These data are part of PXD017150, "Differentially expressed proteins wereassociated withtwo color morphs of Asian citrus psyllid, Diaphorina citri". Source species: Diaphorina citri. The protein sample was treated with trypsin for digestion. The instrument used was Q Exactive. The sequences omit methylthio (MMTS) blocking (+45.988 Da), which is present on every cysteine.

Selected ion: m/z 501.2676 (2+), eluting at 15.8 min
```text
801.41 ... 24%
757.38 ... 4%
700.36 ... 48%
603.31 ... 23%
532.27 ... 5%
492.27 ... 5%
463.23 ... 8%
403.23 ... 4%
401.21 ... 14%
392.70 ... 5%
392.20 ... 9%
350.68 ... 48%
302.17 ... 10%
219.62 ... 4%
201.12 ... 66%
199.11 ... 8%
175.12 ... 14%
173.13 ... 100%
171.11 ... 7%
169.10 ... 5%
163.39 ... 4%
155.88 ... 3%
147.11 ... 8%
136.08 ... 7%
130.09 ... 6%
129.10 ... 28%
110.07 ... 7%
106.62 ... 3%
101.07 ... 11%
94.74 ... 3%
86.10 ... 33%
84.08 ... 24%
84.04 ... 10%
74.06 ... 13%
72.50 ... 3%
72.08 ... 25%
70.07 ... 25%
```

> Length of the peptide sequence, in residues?
9 residues.

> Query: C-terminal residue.
Arginine, written R.

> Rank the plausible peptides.
TVTPAEVER (prob. 0.99)

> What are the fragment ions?
70.07 imm(P), 72.08 imm(V), 74.06 a1, 84.04 imm(E-H2O), 169.10 internal PA, 171.11 internal TP-CO, 173.13 a2, 175.12 y1, 199.11 internal TP, 201.12 b2, 302.17 b3, 350.68 y6++, 392.20 y7-H2O++, 392.70 y7-NH3++, 401.21 y7++, 403.23 y3, 532.27 y4, 603.31 y5, 700.36 y6, 801.41 y7

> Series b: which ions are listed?
b2 and b3.

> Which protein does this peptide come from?
Mitochondrial-processing peptidase subunit beta (LOC103512280, A0A1S3D669), residues 288 to 296; number of other genes with the same peptide: 1.

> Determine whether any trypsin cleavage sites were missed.
There are none.